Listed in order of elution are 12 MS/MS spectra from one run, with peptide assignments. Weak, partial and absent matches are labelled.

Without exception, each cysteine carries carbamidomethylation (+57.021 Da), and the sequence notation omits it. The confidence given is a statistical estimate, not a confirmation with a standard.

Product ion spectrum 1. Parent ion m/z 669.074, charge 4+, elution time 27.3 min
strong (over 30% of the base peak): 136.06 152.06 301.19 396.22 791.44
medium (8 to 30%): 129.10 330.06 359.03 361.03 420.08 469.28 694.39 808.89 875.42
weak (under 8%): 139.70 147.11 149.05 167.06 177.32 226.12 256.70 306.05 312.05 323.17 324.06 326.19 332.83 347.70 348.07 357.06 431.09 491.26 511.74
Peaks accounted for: 129.10: y1-H2O; 147.11: y1; 226.12: internal-PQ; 301.19: y3; 323.17: internal-PPQ; 347.70: y7 2+; 396.22: y8 2+; 469.28: y5; 491.26: internal-PAPPQ; 511.74: b10 2+; 694.39: y7; 791.44: y8; 808.89: b16-H3PO4 2+; 875.42: b9-H2O
Matches: {"KETTSGTSTEPVKNSS[Phospho]PAPPQPAPGK": 0.60, "KETTSGTSTEPVKNS[Phospho]SPAPPQPAPGK": 0.10, "another sequence or form": 0.30}
The fragments leave the site open.

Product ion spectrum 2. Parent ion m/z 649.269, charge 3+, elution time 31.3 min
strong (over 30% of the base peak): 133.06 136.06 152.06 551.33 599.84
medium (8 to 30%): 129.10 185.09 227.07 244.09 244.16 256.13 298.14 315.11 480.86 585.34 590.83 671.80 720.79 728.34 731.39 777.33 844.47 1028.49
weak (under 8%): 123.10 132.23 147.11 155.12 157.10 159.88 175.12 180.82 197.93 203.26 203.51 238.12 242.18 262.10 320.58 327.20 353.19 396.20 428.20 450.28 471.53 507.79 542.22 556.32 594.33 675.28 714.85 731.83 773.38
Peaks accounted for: 133.06: y1; 242.18: b2; 244.09: y2-H2O; 262.10: y2; 315.11: internal-PGC; 428.20: internal-PGCL; 671.80: b13-H3PO4 2+; 720.79: b13 2+; 728.34: b14-H3PO4 2+; 777.33: b7; 1028.49: b10-H3PO4
Matches: {"LKGSSHS[Phospho]PDHPGCLMEN": 0.50, "LKGSS[Phospho]HSPDHPGCLMEN": 0.25, "LKGS[Phospho]SHSPDHPGCLMEN": 0.15}
The fragments leave the site open.
Species: Homo sapiens

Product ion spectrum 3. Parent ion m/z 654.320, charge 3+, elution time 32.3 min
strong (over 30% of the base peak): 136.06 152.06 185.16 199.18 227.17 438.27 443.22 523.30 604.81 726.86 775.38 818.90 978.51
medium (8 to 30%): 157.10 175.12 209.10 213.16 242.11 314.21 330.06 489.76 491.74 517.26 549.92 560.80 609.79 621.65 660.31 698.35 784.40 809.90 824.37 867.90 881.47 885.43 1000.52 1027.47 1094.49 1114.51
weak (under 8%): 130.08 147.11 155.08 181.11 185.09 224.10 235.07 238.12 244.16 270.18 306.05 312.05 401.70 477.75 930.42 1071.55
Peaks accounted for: 155.08: internal-PG; 157.10: internal-SP-CO; 175.12: y1; 185.09: internal-SP; 199.18: a2; 224.10: internal-SPG-H2O; 227.17: b2; 242.11: internal-SPG; 314.21: b3; 523.30: y5; 549.92: y16 3+; 560.80: y11-H3PO4 2+; 609.79: y11 2+; 660.31: y12 2+; 698.35: y14-H3PO4 2+; 726.86: y15-H3PO4 2+; 818.90: y17-H3PO4 2+; 824.37: y16 2+; 867.90: y17 2+; 930.42: y8-NH3
Matches: {"IISPGSSTPSSTRS[Phospho]PPPGR": 0.70, "IISPGSSTPS[Phospho]STRSPPPGR": 0.10, "IISPGSSTPSST[Phospho]RSPPPGR": 0.05, "another sequence or form": 0.15}
The fragments leave the site open.
Species: Homo sapiens

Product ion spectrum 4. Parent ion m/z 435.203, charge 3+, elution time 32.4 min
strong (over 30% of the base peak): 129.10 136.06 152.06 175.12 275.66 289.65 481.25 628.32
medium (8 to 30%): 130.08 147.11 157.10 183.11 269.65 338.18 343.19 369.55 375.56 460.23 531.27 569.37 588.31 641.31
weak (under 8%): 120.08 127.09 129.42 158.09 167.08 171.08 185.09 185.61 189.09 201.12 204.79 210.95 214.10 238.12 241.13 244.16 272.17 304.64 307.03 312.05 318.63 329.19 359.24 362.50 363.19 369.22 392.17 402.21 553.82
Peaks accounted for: 158.09: y1-NH3; 175.12: y1; 241.13: b5-H3PO4 2+; 272.17: y2; 289.65: b6-H3PO4 2+; 329.19: y3; 338.18: b7-H3PO4 2+; 363.19: y7 2+; 460.23: y4; 481.25: b5-H3PO4; 531.27: y5; 628.32: y6
Matches: {"SRGPT[Phospho]PPAMGPR": 0.70, "S[Phospho]RGPTPPAMGPR": 0.25}
The fragments leave the site open.
Species: Homo sapiens

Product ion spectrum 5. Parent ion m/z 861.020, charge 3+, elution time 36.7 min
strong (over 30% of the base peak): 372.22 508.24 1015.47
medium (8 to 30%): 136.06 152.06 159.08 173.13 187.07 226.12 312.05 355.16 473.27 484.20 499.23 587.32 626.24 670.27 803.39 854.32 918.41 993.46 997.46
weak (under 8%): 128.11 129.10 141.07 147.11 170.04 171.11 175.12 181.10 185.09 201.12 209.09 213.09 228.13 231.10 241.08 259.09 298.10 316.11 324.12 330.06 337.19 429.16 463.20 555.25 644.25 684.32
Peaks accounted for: 129.10: y1-H2O; 147.11: y1; 159.08: internal-AD-CO; 173.13: a2; 185.09: internal-PD-CO; 187.07: internal-AD; 201.12: b2; 213.09: internal-PD; 226.12: internal-PQ; 228.13: y4-H2O 2+; 231.10: internal-EE-CO; 241.08: internal-EE-H2O; 259.09: internal-EE; 298.10: internal-EAD-H2O; 316.11: internal-EAD; 355.16: internal-PQE; 372.22: y3; 429.16: internal-EPDS; 473.27: y4; 484.20: internal-PQEE; 499.23: y9-H2O 2+; 508.24: y9 2+; 587.32: y5; 644.25: internal-PDSENT; 670.27: internal-PQEEAD; 684.32: b6; 803.39: y7; 918.41: y8; 997.46: y9-H2O; 1015.47: y9
Matches: {"VTPQEEADS[Phospho]DVGEEPDSENTPQK": 0.90}
Species: Homo sapiens

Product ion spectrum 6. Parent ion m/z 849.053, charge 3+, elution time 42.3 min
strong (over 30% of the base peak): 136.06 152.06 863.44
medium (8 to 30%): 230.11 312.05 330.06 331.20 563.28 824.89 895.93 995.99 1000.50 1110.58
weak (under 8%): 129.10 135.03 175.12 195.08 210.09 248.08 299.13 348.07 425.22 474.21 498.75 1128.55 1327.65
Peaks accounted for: 175.12: y1; 230.11: b2; 299.13: b3-H3PO4; 425.22: y3; 824.89: y15 2+; 863.44: y8; 895.93: y17 2+; 995.99: y19 2+; 1000.50: y9; 1128.55: y10; 1327.65: y12
Matches: {"TQS[Phospho]SASLAASYAAQQHPQAAASYR": 0.65, "TQSS[Phospho]ASLAASYAAQQHPQAAASYR": 0.20, "another sequence or form": 0.15}
The fragments leave the site open.
Species: Homo sapiens

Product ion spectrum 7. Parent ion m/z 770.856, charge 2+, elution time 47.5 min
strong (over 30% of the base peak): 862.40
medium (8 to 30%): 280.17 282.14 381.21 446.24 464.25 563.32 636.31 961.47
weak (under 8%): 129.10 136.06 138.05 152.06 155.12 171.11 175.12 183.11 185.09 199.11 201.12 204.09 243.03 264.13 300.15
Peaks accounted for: 171.11: internal-PT-CO; 175.12: y1; 183.11: b2-H3PO4; 185.09: internal-SP; 199.11: internal-PT; 201.12: internal-TV; 280.17: b3-H3PO4; 282.14: internal-PTT-H2O; 300.15: internal-PTT; 381.21: b4-H3PO4; 636.31: y5; 862.40: y7; 961.47: y8
Matches: {"S[Phospho]LPTTVPESPNYR": 0.50, "SLPT[Phospho]TVPESPNYR": 0.40, "SLPTT[Phospho]VPESPNYR": 0.10}
The fragments leave the site open.
Species: Homo sapiens

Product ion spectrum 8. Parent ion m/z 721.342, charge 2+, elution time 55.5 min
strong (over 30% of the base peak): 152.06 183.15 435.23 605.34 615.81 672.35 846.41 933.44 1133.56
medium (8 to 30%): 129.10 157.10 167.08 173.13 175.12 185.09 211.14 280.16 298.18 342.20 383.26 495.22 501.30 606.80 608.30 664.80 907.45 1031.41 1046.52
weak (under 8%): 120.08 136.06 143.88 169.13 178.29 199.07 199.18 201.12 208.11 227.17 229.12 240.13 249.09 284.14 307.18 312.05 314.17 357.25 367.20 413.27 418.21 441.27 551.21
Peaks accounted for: 157.10: internal-PS-CO; 167.08: internal-PS-H2O; 173.13: internal-SL-CO; 175.12: y1; 183.15: a2; 185.09: internal-PS; 201.12: internal-SL; 211.14: b2; 280.16: b3-H2O; 298.18: b3; 418.21: y3-NH3; 435.23: y3; 605.34: y5; 615.81: y12-H3PO4 2+; 664.80: y12 2+; 672.35: parent-H3PO4 2+; 846.41: y8-H3PO4; 933.44: y9-H3PO4; 1031.41: y9; 1046.52: y10-H3PO4; 1133.56: y11-H3PO4
Matches: {"LPSLSGS[Phospho]DGIPYR": 0.95}
Species: Homo sapiens

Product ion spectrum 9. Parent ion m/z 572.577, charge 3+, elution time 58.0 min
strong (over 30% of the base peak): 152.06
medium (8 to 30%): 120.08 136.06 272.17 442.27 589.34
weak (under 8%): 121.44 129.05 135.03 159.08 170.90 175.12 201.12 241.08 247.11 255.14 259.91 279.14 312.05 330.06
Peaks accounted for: 120.08: imm(F); 175.12: y1; 255.14: y2-NH3; 272.17: y2; 442.27: y4; 589.34: y5
Matches: {"S[Phospho]QSEEEEEVFGIPR": 0.50, "SQS[Phospho]EEEEEVFGIPR": 0.40}
The fragments leave the site open.
Species: Homo sapiens

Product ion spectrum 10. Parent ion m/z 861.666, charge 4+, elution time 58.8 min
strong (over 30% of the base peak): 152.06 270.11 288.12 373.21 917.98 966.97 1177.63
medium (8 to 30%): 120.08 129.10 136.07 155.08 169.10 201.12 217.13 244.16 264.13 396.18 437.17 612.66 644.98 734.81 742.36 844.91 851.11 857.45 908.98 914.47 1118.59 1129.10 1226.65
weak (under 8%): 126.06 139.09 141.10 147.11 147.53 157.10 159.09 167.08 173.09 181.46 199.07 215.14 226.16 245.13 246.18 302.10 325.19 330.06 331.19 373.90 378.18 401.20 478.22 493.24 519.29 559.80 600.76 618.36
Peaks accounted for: 120.08: imm(F); 129.10: y1-H2O; 141.10: internal-PA-CO; 147.11: y1; 155.08: b2-H2O; 157.10: y3-H2O 2+; 169.10: internal-PA; 173.09: b2; 217.13: internal-PF-CO; 226.16: y2-H2O; 244.16: y2; 245.13: internal-PF; 270.11: b3-H2O; 288.12: b3; 325.19: internal-PVAG; 331.19: y3; 373.21: a4; 401.20: b4; 519.29: internal-PPPVAG; 559.80: y11 2+; 644.98: y17 3+; 844.91: y15 2+; 917.98: y17-H3PO4 2+; 966.97: y17 2+; 1118.59: y11; 1226.65: y24-H3PO4 2+
Matches: {"ATDIPASAS[Phospho]PPPVAGVPFFKQS[Phospho]PGHQSPLASPK": 0.70, "ATDIPAS[Phospho]ASPPPVAGVPFFKQS[Phospho]PGHQSPLASPK": 0.15}
The fragments leave the site open.
Species: Homo sapiens

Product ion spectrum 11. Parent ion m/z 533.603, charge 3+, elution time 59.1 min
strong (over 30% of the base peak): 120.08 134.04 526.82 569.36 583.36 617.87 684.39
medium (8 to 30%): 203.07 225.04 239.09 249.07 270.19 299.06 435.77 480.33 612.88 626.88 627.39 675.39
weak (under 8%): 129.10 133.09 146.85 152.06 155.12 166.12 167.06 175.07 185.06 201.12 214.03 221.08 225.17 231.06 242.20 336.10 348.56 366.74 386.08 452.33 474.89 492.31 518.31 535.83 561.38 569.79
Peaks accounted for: 120.08: imm(F); 134.04: y1; 175.07: internal-SD-CO; 185.06: internal-SD-H2O; 201.12: internal-IS; 203.07: internal-SD; 231.06: y2-H2O; 242.20: a2; 249.07: y2; 270.19: b2; 336.10: y3; 435.77: b7 2+; 452.33: a4; 480.33: b4; 492.31: b8 2+; 526.82: b9-H3PO4 2+; 583.36: b10-H3PO4 2+; 626.88: b11-H3PO4 2+; 684.39: b12-H3PO4 2+
Matches: {"RLPIFSRLS[Phospho]ISDD": 0.98}

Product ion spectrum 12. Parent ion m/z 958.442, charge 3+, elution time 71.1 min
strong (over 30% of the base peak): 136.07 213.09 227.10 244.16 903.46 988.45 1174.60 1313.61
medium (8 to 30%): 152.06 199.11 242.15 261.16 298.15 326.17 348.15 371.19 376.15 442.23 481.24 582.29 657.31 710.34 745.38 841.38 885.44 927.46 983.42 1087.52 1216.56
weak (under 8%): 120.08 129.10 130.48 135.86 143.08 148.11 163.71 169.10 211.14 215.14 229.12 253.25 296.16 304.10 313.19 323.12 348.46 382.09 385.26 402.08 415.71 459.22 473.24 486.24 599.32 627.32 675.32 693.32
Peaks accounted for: 120.08: imm(F); 129.10: y1-H2O; 136.07: imm(Y); 169.10: internal-AP; 199.11: internal-TP; 213.09: internal-PD; 227.10: internal-PE; 229.12: internal-EV; 242.15: b2; 261.16: y2; 296.16: b3-NH3; 313.19: b3; 326.17: internal-PEV; 376.15: internal-PDY; 459.22: b4-NH3; 473.24: internal-PEVF; 481.24: y4; 582.29: y5; 657.31: y11 2+; 693.32: y6-NH3; 710.34: y6; 745.38: b7-H3PO4; 841.38: y7; 903.46: b9-H3PO4; 983.42: b9-H2O; 988.45: y8; 1087.52: y9; 1216.56: y10; 1313.61: y11
Matches: {"QLAYS[Phospho]TVGTPDYIAPEVFMQTGYNK": 0.50, "QLAYST[Phospho]VGTPDYIAPEVFMQTGYNK": 0.25, "QLAYSTVGT[Phospho]PDYIAPEVFMQTGYNK": 0.15}
The fragments leave the site open.
Species: Homo sapiens

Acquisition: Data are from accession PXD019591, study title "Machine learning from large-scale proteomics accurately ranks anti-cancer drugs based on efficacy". Organism of origin: Homo sapiens. Experimental condition: material: cancer cell line. Protease: trypsin. The measurements were made on Q Exactive Plus.